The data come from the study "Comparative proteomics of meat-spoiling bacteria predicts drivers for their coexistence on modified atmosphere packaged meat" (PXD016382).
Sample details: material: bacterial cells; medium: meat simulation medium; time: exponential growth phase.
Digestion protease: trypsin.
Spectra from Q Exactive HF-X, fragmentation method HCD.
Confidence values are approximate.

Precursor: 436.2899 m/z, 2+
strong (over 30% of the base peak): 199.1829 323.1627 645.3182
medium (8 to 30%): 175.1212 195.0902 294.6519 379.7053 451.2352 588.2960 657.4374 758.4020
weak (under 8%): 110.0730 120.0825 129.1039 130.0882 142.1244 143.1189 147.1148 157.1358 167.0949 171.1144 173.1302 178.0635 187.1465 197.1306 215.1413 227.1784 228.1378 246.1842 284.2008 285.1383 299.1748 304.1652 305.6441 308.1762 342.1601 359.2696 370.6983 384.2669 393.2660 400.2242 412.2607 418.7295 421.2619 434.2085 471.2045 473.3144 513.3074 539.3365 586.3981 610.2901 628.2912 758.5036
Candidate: ITAINIVK
Certainty: 90%
PTMs: none
Molecular formula: C40H74N10O11
Calculated monoisotopic mass: 870.5539 Da
Error: +13.1 ppm
Intensity explained: 8%
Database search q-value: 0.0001
Protein's organism: Leuconostoc gelidum
Peak identities: 129.1039 [y1-H2O]; 130.0882 [y1-NH3]; 147.1148 [y1]; 187.1465 [a2]; 197.1306 [b2-H2O]; 215.1413 [b2]; 246.1842 [y2]; 359.2696 [y3]; 473.3144 [y4]; 513.3074 [b5]; 586.3981 [y5]; 657.4374 [y6]